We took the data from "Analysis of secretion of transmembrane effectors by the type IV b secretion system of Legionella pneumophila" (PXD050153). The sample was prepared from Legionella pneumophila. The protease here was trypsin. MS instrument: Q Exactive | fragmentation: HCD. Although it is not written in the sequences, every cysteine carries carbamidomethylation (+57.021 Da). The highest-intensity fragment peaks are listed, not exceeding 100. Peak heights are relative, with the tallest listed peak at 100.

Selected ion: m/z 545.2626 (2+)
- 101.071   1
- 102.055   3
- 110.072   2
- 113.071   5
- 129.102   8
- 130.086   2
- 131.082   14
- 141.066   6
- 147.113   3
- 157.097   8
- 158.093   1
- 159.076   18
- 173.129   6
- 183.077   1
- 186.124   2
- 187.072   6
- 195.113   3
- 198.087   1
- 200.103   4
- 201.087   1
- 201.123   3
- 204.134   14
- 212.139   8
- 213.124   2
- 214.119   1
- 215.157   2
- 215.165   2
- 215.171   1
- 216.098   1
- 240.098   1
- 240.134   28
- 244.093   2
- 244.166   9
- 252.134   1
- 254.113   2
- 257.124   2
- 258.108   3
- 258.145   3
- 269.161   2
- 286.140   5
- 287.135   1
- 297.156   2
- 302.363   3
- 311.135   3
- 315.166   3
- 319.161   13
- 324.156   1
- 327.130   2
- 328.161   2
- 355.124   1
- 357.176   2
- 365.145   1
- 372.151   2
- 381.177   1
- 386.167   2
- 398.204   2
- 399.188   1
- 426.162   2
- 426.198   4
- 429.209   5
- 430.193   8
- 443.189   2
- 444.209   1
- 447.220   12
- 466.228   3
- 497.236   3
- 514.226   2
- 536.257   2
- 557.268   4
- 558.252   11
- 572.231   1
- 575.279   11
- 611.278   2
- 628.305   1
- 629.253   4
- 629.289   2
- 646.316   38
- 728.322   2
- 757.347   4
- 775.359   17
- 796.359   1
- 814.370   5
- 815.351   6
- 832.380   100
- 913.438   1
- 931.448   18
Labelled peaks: 101.071 imm(Q), 102.055 imm(E), 129.102 y1-H2O, 130.086 y1-NH3, 131.082 a2, 141.066 b2-H2O, 147.113 y1, 157.097 int VG, 159.076 b2, 173.129 int TV-CO, 183.077 int EA-H2O, 186.124 y2-H2O, 187.072 int GE, 200.103 int AQ, 201.087 int EA, 201.123 int TV, 204.134 y2, 216.098 int QD-CO, 240.098 int GEA-H2O, 240.134 b3-H2O, 244.093 int QD, 257.124 int QQ, 258.108 int GEA, 258.145 b3, 286.140 int VGE, 297.156 b4-H2O, 315.166 b4, 319.161 y3, 328.161 int AQQ, 357.176 int VGEA, 372.151 int QQD, 386.167 int GEAQ, 426.198 b5-H2O, 429.209 y4-H2O, 430.193 y4-NH3, 443.189 int AQQD, 444.209 b5, 447.220 y4, 466.228 y9++, 497.236 b6-H2O, 536.257 p-H2O++, 557.268 y5-H2O, 558.252 y5-NH3, 575.279 y5, 628.305 y6-H2O, 629.289 y6-NH3, 646.316 y6, 757.347 y7-H2O, 775.359 y7, 814.370 y8-H2O, 815.351 y8-NH3, 832.380 y8, 913.438 y9-H2O, 931.448 y9
Rank 1: GTVGEAQQDGK
Match confidence: confident
Error: +0.8 ppm
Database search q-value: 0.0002
Source protein: Lpg1974 family pore-forming outer membrane protein (O6C86_10850, A0AAP3HGA8)
Residues: 21-31
Taxon: Legionella pneumophila
Neutral mass: 1088.511 Da
Residues whose order the peaks leave open: G1-T2